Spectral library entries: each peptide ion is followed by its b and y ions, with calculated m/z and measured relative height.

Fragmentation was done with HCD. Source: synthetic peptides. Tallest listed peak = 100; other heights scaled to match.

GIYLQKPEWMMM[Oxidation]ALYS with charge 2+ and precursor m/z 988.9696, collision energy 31
171.113 <12> = b2, 269.113 <28> = y2, 334.176 <100> = b3, 447.260 <30> = b4, 453.234 <7> = y4, 558.298 <8> = b9++, 575.319 <21> = b5, 623.818 <27> = b10++
689.338 <18> = b11++, 762.856 <20> = b12++, 798.375 <11> = b13++, 929.509 <6> = b8, 1115.588 <33> = b9, 1246.629 <52> = b10, 1377.669 <27> = b11, 1524.705 <5> = b12
1595.742 <13> = b13

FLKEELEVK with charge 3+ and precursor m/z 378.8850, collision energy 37
147.113 <100> = y1, 246.181 <82> = y2, 261.160 <5> = b2, 309.179 <2> = y5++, 375.224 <16> = y3, 389.255 <4> = b3, 437.748 <6> = y7++, 488.308 <19> = y4
494.290 <1> = y8++, 518.297 <9> = b4, 617.350 <15> = y5, 647.340 <5> = b5, 746.393 <31> = y6, 760.424 <1> = b6, 874.488 <8> = y7

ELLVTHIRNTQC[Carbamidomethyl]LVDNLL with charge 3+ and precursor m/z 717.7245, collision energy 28
132.102 <34> = y1, 243.134 <14> = b2, 245.186 <14> = y2, 356.218 <12> = b3, 455.286 <3> = b4, 589.338 <2> = b10++, 653.367 <7> = b11++, 693.393 <4> = b6
733.383 <42> = b12++, 789.925 <45> = b13++, 806.477 <5> = b7, 839.459 <34> = b14++, 896.972 <61> = b15++, 898.478 <9> = y15++, 953.994 <100> = b16++, 1010.536 <15> = b17++
1076.621 <2> = b9, 1177.669 <2> = b10, 1305.727 <3> = b11, 1465.758 <2> = b12

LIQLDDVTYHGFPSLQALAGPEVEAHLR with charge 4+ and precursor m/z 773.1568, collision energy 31
175.119 <5> = y1, 227.175 <24> = b2, 288.203 <5> = y2, 355.234 <22> = b3, 362.709 <1> = y6++, 425.262 <6> = y3, 427.230 <3> = y7++, 468.318 <2> = b4
475.756 <36> = y8++, 496.299 <15> = y4, 504.267 <32> = y9++, 539.786 <16> = y10++, 596.328 <5> = y11++, 625.342 <22> = y5, 631.846 <4> = y12++, 695.875 <1> = y13++
698.372 <1> = b6, 701.854 <3> = b12++, 724.410 <19> = y6, 750.380 <1> = b13++, 793.896 <4> = b14++, 836.427 <2> = y23+++, 844.460 <6> = y16++, 850.438 <2> = b15++
853.453 <10> = y7, 912.464 <1> = y25+++, 914.467 <2> = b16++, 946.505 <1> = y18++, 949.986 <2> = b17++, 950.505 <57> = y8, 1007.527 <100> = y9, 1015.034 <3> = y19++
1078.564 <68> = y10, 1096.566 <1> = y20++, 1147.090 <1> = y21++, 1191.648 <15> = y11, 1262.685 <13> = y12, 1311.651 <3> = y24++, 1390.744 <3> = y13, 1402.700 <7> = b12

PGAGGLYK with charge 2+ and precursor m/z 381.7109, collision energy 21
147.113 <20> = y1, 155.081 <18> = b2, 226.119 <8> = b3, 283.140 <2> = b4, 310.176 <11> = y2, 340.162 <3> = b5, 423.260 <1> = y3, 453.246 <15> = b6
480.282 <3> = y4, 537.303 <12> = y5, 608.340 <28> = y6, 616.309 <11> = b7, 665.362 <100> = y7

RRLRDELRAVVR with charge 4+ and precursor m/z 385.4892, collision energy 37
157.108 <14> = b2++, 175.119 <100> = y1, 233.145 <23> = b5+++, 274.187 <48> = y2, 276.160 <8> = b6+++, 291.701 <10> = b4++, 300.701 <7> = y5++, 313.854 <8> = b7+++
349.214 <8> = b5++, 357.243 <82> = y6++, 365.888 <6> = b8+++, 373.256 <30> = y3, 389.567 <6> = b9+++, 409.582 <9> = y10+++, 413.736 <4> = b6++, 421.764 <34> = y7++
422.590 <4> = b10+++, 426.294 <6> = b3, 444.293 <57> = y4, 455.613 <4> = b11+++, 461.616 <6> = y11+++, 470.278 <21> = b7++, 479.277 <25> = y8++

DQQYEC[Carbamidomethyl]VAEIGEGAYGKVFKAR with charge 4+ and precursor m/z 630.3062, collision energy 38
175.119 <30> = y1, 244.093 <60> = b2, 246.156 <15> = y2, 261.163 <2> = y4++, 372.151 <36> = b3, 374.251 <10> = y3, 374.745 <3> = y6++, 403.256 <11> = y7++
484.787 <26> = y8++, 520.306 <9> = y9++, 521.319 <38> = y4, 535.215 <20> = b4, 548.817 <52> = y10++, 613.338 <18> = y11++, 620.388 <40> = y5, 641.849 <100> = y12++
664.257 <17> = b5, 698.391 <36> = y13++, 748.483 <14> = y6, 762.912 <17> = y14++, 798.431 <21> = y15++, 805.504 <63> = y7, 824.288 <13> = b6, 847.965 <5> = y16++
923.356 <5> = b7, 968.568 <34> = y8, 994.393 <2> = b8, 1039.605 <8> = y9, 1096.626 <22> = y10, 1123.436 <3> = b9, 1225.669 <3> = y11, 1282.690 <16> = y12

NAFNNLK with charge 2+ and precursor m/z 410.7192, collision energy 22
147.113 <6> = y1, 186.087 <29> = b2, 260.197 <3> = y2, 318.179 <4> = y5++, 333.156 <5> = b3, 353.698 <7> = y6++, 374.240 <4> = y3, 488.283 <30> = y4
561.242 <1> = b5, 635.351 <100> = y5, 706.388 <18> = y6

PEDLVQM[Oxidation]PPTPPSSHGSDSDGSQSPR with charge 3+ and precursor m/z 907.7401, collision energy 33
175.119 <12> = y1, 227.103 <27> = b2, 272.172 <11> = y2, 342.130 <88> = b3, 455.214 <55> = b4, 554.282 <20> = b5, 631.316 <45> = y6, 682.341 <15> = b6
750.819 <7> = y15++, 799.346 <100> = y16++, 829.376 <12> = b7, 833.375 <22> = y8, 849.869 <8> = y17++, 898.396 <11> = y18++, 946.922 <81> = y19++, 948.402 <33> = y9
1035.434 <9> = y10, 1092.455 <24> = y11, 1190.545 <27> = y23++, 1597.684 <17> = y16

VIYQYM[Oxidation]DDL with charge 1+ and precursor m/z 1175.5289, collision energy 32
213.160 <100> = b2, 376.223 <53> = b3, 504.282 <47> = b4, 509.191 <34> = y4, 667.345 <34> = b5, 672.255 <52> = y5, 963.376 <13> = y7

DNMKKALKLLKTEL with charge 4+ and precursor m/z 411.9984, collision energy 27
132.102 <100> = y1, 230.077 <12> = b2, 344.676 <3> = b6++, 348.207 <12> = b9+++, 358.731 <4> = y6++, 362.192 <5> = y3, 385.902 <5> = b10+++, 428.959 <4> = y11+++
462.283 <10> = b12+++, 465.265 <27> = b8++, 472.639 <33> = y12+++, 490.287 <22> = y4, 505.297 <53> = b13+++, 510.653 <20> = y13+++, 514.839 <7> = y9++, 521.807 <5> = b9++
578.887 <7> = y10++, 603.371 <17> = y5, 642.397 <5> = b11++